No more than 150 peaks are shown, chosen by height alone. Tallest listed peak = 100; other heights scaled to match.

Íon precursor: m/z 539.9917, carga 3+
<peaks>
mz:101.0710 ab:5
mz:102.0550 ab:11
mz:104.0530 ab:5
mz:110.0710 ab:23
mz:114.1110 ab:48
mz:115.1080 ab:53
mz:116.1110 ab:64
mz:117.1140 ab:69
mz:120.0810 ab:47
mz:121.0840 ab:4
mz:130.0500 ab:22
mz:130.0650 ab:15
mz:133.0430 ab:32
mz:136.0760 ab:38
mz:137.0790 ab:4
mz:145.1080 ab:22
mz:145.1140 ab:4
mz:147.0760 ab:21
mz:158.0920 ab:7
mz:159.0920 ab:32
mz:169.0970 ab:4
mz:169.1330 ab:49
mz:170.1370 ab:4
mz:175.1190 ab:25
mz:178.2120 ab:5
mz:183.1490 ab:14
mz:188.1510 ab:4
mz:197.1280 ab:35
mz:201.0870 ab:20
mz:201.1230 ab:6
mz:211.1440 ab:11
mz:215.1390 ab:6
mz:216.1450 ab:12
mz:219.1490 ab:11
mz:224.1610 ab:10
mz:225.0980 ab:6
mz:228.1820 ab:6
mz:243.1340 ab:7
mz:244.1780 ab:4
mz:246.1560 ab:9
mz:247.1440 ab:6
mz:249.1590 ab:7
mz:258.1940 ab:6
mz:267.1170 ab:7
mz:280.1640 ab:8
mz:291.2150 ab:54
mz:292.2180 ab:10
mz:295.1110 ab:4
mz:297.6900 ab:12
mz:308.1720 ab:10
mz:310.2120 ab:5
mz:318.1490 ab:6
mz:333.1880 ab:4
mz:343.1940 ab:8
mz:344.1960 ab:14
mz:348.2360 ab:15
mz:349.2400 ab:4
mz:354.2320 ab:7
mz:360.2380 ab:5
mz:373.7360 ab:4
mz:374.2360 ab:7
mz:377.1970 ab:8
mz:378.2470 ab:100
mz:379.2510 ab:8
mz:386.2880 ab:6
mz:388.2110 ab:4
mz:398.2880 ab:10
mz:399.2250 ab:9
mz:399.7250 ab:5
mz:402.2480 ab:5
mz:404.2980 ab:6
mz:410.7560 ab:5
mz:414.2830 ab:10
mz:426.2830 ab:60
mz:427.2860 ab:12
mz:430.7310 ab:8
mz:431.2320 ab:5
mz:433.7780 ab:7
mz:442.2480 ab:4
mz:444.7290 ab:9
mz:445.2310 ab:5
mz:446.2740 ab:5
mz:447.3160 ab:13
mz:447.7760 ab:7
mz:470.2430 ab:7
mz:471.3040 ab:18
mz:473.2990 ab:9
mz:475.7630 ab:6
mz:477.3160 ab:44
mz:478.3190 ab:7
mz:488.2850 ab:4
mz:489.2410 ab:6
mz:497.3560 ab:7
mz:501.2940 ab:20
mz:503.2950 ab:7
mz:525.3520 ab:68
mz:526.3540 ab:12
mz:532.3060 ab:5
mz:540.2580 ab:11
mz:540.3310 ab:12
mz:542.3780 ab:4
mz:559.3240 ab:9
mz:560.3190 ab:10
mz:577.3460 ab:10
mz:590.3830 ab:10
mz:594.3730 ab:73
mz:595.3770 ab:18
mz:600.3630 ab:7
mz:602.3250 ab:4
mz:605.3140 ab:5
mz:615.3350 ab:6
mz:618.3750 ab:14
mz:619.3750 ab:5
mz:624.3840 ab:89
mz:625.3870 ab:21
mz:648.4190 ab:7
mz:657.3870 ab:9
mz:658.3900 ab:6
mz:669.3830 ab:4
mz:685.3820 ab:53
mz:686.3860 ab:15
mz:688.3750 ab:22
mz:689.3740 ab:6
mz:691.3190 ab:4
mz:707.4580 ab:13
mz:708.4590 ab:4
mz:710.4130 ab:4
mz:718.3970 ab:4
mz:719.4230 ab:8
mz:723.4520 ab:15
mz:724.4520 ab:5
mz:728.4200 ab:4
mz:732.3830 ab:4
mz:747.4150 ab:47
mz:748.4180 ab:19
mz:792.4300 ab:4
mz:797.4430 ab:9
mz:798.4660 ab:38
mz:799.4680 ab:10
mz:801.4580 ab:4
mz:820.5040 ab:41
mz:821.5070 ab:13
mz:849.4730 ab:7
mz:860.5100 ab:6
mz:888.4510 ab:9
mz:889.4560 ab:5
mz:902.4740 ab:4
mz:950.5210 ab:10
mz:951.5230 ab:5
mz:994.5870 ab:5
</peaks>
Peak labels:
tag reporter 114.1110
tag reporter 115.1080
tag reporter 116.1110
tag reporter 117.1140
immonium F 120.0810
immonium F iso1 121.0840
immonium C(cam) 133.0430
tag ion 145.1080
a1 188.1510
b1 216.1450
y1 291.2150
y1 iso1 292.2180
internal-PLV 310.2120
internal-PVF 344.1960
y2-H2O 360.2380
y2 378.2470
y2 iso1 379.2510
a3 398.2880
y6 2+ 410.7560
b3 426.2830
b3 iso1 427.2860
internal-PLVC(cam) 470.2430
y3 477.3160
y3 iso1 478.3190
a4 497.3560
b4 525.3520
b4 iso1 526.3540
y4 624.3840
y4 iso1 625.3870
a5 657.3870
a5 iso1 658.3900
b5 685.3820
b5 iso1 686.3860
y5 723.4520
y5 iso1 724.4520
b6 798.4660
b6 iso1 799.4680
y6 820.5040
y6 iso1 821.5070
b8 994.5870
Ranked matches:
1. (itraq4)-APLVC(cam)LPVFVSK(itraq4) | confident
Precursor error: -2.2 ppm
Matched intensity: 49%
Cleavages seen: 10 of 11
Measured neutral mass: 1616.953 Da
Order not shown by the fragments: P2-L3

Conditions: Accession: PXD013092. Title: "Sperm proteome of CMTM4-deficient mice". Source organism: Mus musculus. The sample: material: sperm; itraq mix: Cmtm4 knockout and wild type. Proteins were digested with trypsin. Spectra from Q Exactive.